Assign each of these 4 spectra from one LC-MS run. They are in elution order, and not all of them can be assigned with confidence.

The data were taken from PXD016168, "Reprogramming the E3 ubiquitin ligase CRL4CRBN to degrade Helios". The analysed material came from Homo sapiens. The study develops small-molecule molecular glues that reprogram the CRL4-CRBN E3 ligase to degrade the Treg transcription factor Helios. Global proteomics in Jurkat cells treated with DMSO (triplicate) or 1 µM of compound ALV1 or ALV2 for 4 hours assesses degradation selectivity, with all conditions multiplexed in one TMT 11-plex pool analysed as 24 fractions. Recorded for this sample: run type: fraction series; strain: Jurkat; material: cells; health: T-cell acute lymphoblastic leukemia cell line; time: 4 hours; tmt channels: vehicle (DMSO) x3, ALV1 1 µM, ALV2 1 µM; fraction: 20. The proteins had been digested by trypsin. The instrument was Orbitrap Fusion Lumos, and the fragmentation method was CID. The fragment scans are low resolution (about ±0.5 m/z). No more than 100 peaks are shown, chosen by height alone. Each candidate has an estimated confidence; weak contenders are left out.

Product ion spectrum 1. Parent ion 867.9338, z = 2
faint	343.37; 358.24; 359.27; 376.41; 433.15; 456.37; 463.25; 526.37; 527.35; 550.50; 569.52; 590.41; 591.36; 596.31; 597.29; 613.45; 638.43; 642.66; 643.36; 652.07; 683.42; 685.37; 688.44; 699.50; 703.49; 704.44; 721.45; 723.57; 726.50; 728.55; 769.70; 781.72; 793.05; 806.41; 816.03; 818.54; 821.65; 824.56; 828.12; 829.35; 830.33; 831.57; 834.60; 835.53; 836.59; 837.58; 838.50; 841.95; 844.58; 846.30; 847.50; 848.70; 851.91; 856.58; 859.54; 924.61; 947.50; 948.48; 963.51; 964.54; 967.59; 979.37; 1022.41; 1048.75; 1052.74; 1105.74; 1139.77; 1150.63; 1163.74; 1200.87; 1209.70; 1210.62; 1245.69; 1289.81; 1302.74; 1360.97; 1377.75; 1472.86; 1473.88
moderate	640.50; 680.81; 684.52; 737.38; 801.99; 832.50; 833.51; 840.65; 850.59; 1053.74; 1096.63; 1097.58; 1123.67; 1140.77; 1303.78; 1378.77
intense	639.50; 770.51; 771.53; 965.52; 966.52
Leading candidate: [TMT6plex]-QPAIMPGQSYGLED (confident)
Modified residues: a TMT 6/10/11-plex tag on the N-terminus
Monoisotopic mass: 1733.8497 Da
Precursor mass error: +1.9 ppm
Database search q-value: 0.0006
Identified fragments: 433.15 y4, 596.31 y5, 683.42 y6, 965.52 y9, 1096.63 y10, 1209.70 y11, 1377.75 y13, 526.37 b3, 639.50 b4, 770.51 b5, 924.61 b7, 1052.74 b8, 1139.77 b9, 1302.74 b10, 1472.86 b12, 947.50 y9-H2O, 850.59 b6-NH3, 597.29 y5 13C

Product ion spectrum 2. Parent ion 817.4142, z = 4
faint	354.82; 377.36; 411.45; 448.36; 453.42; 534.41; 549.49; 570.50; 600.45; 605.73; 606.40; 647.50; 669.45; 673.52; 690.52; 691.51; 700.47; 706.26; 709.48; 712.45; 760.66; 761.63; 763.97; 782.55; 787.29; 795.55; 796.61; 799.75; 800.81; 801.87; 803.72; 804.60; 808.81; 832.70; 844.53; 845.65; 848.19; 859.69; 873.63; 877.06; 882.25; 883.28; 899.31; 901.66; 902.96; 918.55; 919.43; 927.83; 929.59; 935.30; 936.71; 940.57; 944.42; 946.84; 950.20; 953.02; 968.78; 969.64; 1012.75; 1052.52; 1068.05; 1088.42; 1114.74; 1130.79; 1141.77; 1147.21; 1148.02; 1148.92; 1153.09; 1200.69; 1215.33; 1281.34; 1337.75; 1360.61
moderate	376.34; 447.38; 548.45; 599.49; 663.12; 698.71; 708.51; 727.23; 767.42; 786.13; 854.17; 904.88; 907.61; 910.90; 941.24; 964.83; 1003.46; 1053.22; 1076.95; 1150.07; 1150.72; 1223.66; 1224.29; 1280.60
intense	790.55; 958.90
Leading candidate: [TMT6plex]-HTGPGILSM[Oxidation]AN[Deamidated]AGPNTNGSQFFIC[Carbamidomethyl]TAK[TMT6plex] (possible) or [TMT6plex]-HTGPGILSM[Oxidation]ANAGPN[Deamidated]TNGSQFFIC[Carbamidomethyl]TAK[TMT6plex] (unlikely) or [TMT6plex]-HTGPGILSM[Oxidation]ANAGPNTN[Deamidated]GSQFFIC[Carbamidomethyl]TAK[TMT6plex] (unlikely)
These differ only in where the modification sits.
Identified fragments for the first candidate: 376.34 y1, 447.38 y2, 548.45 y3, 708.51 y4, 907.61 y14++, 698.71 b12++, 727.23 b13++, 883.28 b16++, 1076.95 b20++, 1150.07 b21++, 1223.66 b22++, 1280.60 b23++, 690.52 y4-H2O, 1003.46 b19-H2O++, 377.36 y1 13C, 448.36 y2 13C, 549.49 y3 13C, 709.48 y4 13C

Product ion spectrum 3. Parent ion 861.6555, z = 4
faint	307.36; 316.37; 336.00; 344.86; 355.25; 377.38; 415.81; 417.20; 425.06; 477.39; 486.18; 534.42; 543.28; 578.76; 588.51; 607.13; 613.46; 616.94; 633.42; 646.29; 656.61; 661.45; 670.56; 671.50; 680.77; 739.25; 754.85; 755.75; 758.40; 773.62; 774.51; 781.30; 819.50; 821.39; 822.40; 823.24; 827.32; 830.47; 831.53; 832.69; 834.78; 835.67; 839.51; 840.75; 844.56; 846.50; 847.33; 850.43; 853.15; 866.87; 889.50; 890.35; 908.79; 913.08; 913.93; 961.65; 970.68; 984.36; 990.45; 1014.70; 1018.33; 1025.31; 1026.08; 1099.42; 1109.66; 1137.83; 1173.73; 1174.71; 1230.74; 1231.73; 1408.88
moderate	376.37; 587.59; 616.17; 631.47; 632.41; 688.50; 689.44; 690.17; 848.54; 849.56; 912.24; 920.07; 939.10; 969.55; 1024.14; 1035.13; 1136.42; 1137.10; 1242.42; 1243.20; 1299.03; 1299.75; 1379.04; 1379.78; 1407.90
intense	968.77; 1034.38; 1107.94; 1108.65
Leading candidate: [TMT6plex]-SLDQTDMHGDSEYNIMFGPDIC[Carbamidomethyl]GPGTK[TMT6plex] (confident)
Modified residues: a TMT 6/10/11-plex tag on the N-terminus, carbamidomethylation on C22 and a TMT 6/10/11-plex tag on K27
Monoisotopic mass: 3442.5885 Da
Precursor mass error: +1.3 ppm
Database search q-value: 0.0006
Identified fragments: 376.37 y1, 477.39 y2, 534.42 y3, 631.47 y4, 688.50 y5, 344.86 y5++, 848.54 y6, 425.06 y6++, 961.65 y7, 1173.73 y9, 587.59 y9++, 1230.74 y10, 616.17 y10++, 1014.70 y16++, 889.50 b6, 912.24 b14++, 968.77 b15++, 1034.38 b16++, 1107.94 b17++, 1136.42 b18++, 1242.42 b20++, 1299.03 b21++, 1379.04 b22++, 613.46 y4-H2O, 670.56 y5-H2O, 830.47 y6-H2O, 377.38 y1 13C, 632.41 y4 13C, 689.44 y5 13C, 849.56 y6 13C, 890.35 b6 13C

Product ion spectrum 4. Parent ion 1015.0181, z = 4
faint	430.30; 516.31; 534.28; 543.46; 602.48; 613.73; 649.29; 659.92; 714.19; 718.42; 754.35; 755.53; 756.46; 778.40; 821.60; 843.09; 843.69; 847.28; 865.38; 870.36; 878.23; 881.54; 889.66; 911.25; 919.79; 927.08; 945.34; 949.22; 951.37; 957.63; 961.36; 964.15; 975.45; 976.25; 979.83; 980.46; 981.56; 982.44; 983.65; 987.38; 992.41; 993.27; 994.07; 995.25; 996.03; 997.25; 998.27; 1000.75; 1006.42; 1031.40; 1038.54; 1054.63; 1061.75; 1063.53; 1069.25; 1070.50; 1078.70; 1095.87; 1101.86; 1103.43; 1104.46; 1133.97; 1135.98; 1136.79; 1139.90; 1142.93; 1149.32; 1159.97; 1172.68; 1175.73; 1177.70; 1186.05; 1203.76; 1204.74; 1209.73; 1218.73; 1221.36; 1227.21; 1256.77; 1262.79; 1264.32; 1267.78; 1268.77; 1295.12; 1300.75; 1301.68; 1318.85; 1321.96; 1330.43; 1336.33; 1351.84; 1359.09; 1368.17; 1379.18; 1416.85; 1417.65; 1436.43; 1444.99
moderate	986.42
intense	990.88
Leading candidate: [TMT6plex]-SLIPDIK[TMT6plex]PLAGQEAVVDLHADDSRIS[Phospho]EDETER (possible) or [TMT6plex]-SLIPDIK[TMT6plex]PLAGQEAVVDLHADDS[Phospho]RISEDETER (possible)
These differ only in where the modification sits.
Identified fragments for the first candidate: 1101.86 y27+++, 755.53 b5, 613.73 b7++, 1103.43 b17++, 1379.18 b22++, 919.79 b22+++, 878.23 y15-H3PO4++, 1069.25 y27-H3PO4+++, 1142.93 b28-H3PO4+++, 990.88 parent-H3PO4++++, 756.46 b5 13C